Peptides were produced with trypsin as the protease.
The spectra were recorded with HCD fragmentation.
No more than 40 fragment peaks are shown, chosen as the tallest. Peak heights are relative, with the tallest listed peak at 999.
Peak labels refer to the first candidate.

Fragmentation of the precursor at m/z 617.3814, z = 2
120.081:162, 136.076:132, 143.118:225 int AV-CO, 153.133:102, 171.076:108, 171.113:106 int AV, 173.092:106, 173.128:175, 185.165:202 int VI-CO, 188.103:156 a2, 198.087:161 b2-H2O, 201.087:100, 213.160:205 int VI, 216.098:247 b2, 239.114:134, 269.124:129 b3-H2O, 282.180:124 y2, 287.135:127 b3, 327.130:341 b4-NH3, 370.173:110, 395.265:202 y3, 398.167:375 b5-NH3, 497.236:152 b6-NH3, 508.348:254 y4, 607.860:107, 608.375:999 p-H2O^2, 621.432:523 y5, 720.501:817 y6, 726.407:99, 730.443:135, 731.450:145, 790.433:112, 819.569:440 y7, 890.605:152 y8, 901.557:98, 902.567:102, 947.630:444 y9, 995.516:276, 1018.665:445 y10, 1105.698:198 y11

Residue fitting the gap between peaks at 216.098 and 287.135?
Observed 71.037, residue mass 71.037, matched to alanine (A).

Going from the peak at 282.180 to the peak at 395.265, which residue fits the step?
The interval measures 113.085 and matches leucine or isoleucine (L/I), residue mass 113.084.

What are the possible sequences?
  QSAGAVVIILPR[Label:13C(6)15N(4)] (confidence 99%)

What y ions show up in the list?
y2, y3, y4, y5, y6, y7, y8, y9, y10 and y11.

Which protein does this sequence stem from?
BOS complex subunit NCLN (NCLN, Q969V3), residues 103 to 114.